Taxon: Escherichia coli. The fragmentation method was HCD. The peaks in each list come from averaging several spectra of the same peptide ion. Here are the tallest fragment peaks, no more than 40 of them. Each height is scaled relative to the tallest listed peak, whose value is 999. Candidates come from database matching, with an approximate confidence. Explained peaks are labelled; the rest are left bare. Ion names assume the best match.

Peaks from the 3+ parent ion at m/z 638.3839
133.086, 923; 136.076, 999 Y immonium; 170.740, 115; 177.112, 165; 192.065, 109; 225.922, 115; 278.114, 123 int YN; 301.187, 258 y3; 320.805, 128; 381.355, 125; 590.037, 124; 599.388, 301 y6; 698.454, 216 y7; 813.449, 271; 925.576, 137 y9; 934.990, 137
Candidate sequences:
1) KHLLVAYYNLVGIKPGK (strong)
PTMs: none; Chemical formula: C92H149N23O21; Explained intensity: 48%; Protein's organism: Escherichia coli; Residues the ladder does not order: K1-Y8, N9-L10, G12-K14, P15-K17